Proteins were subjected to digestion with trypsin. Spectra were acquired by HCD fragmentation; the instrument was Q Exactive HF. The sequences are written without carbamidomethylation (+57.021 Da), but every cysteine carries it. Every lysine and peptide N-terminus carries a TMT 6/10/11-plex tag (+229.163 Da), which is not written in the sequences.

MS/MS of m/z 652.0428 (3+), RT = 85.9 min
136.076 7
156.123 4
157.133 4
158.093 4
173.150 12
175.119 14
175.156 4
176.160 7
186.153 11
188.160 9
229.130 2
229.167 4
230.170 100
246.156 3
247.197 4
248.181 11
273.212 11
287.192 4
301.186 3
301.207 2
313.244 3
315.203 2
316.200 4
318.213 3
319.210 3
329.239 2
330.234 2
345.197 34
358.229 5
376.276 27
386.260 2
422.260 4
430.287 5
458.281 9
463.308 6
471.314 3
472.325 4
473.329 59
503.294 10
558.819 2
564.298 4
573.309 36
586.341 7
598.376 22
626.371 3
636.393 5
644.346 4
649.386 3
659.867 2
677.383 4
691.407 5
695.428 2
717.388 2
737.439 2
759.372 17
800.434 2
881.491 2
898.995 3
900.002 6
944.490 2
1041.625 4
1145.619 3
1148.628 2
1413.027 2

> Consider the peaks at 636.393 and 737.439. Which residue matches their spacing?
The gap is 101.046, which matches threonine (T), residue mass 101.048.

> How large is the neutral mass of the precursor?
1953.107 Da, where the mass equals 3 times (m/z − 1.00728).

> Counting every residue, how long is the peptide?
11 residues long.

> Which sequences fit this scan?
DLDADKTTYPK, 0.99

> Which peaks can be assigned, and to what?
136.076 = Imm-Y, 230.170 = cleaved tag, 345.197 = b1, 376.276 = y1, 430.287 = a2, 458.281 = b2, 473.329 = y2, 558.819 = b6²⁺, 573.309 = b3, 598.376 = y6²⁺, 636.393 = y3, 644.346 = b4, 659.867 = b8²⁺, 691.407 = y8²⁺, 737.439 = y4, 759.372 = b5

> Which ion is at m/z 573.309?
You are looking at b3 at m/z 573.309, which corresponds to the first 3 residues (DLD), charge 1+.

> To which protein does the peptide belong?
Geranylgeranyl pyrophosphate synthase (GGPS, R1CWE3), residues 282 to 292; the same sequence is also encoded elsewhere (other genes: 2).

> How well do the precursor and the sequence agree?
The expected m/z is 652.0415, making the error +2.0 ppm.

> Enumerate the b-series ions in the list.
b1, b2, b3, b4, b5, b6 and b8.